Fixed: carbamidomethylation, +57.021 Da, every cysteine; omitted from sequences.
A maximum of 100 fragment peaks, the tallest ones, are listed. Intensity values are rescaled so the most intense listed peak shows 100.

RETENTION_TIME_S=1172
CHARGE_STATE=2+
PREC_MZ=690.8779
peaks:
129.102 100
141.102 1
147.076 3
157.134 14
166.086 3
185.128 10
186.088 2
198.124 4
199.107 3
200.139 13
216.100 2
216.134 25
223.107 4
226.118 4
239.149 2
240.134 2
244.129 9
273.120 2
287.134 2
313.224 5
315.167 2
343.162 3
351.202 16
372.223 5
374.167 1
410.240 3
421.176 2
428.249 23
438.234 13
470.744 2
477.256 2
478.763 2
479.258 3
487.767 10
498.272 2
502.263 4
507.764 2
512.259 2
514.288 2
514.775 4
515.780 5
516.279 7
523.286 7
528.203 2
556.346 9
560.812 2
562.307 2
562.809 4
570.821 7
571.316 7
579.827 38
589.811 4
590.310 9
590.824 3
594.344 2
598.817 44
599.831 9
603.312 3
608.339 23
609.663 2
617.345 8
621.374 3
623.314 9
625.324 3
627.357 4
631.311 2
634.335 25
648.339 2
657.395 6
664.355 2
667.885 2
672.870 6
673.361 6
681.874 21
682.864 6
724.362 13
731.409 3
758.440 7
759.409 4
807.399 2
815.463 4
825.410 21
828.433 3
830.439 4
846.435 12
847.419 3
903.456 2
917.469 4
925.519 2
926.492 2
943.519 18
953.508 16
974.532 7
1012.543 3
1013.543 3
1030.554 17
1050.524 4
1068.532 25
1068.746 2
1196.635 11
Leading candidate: LAKDKTTGQSKGF [confident, 99%]
Mods: none
Chemical formula: C60H101N17O20
Precursor mass error: +0.3 ppm
Backbone bonds with an ion: 12 of 12
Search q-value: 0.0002
Organism: Homo sapiens
Precursor neutral mass: 1379.741 Da
Annotation: a2 at 157.13; y1 at 166.09; b2 at 185.13; internal GQ at 186.09; internal SK-H2O at 198.12; internal AK at 200.14; internal QS at 216.10; internal SK at 216.13; y2 at 223.11; internal KD at 244.13; internal GQS at 273.12; internal TGQ at 287.13; b3 at 313.22; internal AKD at 315.17; y3 at 351.20; internal KDK at 372.22; internal TGQS at 374.17; b4-H2O at 410.24; b4 at 428.25; y4 at 438.23; y9++ at 477.26; b10++ at 515.78; b5 at 556.35; b11-H2O++ at 570.82; b11-NH3++ at 571.32; b11++ at 579.83; y11-H2O++ at 589.81; y11++ at 598.82; b12-NH3++ at 599.83; b12++ at 608.34; y6 at 623.31; y12++ at 634.34; b6 at 657.40; parent-H2O++ at 681.87; y7 at 724.36; b7 at 758.44; y8-H2O at 807.40; b8 at 815.46; y8 at 825.41; b9-NH3 at 926.49; b9 at 943.52; y9 at 953.51; b10-H2O at 1012.54; b10-H2O isotope at 1013.54; b10 at 1030.55; y10-H2O at 1050.52; y10 at 1068.53; y11 at 1196.64

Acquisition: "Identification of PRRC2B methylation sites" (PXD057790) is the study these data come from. The sample derives from Homo sapiens. Conditions of this sample: strain: HEK 293T; extract: chymotrypsin digest. The digest was prepared with chymotrypsin. Spectra were acquired by HCD fragmentation; the instrument was Q Exactive.